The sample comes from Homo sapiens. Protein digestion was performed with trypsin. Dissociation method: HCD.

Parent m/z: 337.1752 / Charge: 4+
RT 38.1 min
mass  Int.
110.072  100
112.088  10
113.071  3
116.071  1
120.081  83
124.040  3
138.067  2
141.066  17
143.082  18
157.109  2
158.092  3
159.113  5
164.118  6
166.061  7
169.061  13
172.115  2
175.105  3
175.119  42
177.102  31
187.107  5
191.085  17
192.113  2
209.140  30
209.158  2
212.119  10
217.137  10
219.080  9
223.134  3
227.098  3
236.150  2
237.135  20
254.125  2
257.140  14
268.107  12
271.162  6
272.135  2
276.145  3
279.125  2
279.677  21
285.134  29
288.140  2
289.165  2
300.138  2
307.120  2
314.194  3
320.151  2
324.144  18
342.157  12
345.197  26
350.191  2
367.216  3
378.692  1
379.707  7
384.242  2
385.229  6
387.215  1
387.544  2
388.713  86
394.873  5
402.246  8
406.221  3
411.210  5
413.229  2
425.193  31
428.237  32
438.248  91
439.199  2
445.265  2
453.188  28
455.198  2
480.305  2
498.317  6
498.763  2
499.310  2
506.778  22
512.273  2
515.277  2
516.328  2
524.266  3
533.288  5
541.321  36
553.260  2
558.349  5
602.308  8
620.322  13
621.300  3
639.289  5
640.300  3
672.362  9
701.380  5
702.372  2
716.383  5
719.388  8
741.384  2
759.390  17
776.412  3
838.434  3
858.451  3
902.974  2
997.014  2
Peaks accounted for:
y1 175.12
y3 445.27
y3²⁺ 223.13
y4 558.35
y4²⁺ 279.68
y5²⁺ 345.20
y6 776.41
y6²⁺ 388.71
y7²⁺ 438.25
y8²⁺ 506.78
y9³⁺ 387.22
y10³⁺ 406.22
y1-H2O 157.11
y1-NH3 158.09
y2-NH3 314.19
y3-NH3 428.24
y4-NH3 541.32
y4-NH3²⁺ 271.16
y5-NH3 672.36
y6-NH3 759.39
y6-H2O²⁺ 379.71
y7-NH3 858.45
b2-H2O 169.06
b4-H2O 453.19
b4-H2O²⁺ 227.10
b6-H2O 639.29
b6-H2O²⁺ 320.15
int. VS-CO 159.11
int. VS 187.11
int. SM-CO 191.09
int. HV-CO 209.14
int. SM 219.08
int. HV 237.14
int. FH-CO 257.14
int. FH 285.13
int. GFH 342.16
int. MLNR 515.28
immonium H 110.07
immonium R-NH3 112.09
immonium F 120.08
Assignment: EGFHVSMLNRR [very high, 99%]
Mods: none
Molecular formula: C57H92N20O16S
Share of listed intensity explained: 72%
Bond coverage: 9 of 10
Protein: Voltage-dependent calcium channel gamma-4 subunit (CACNG4, Q9UBN1)
Observed mass: 1344.672 Da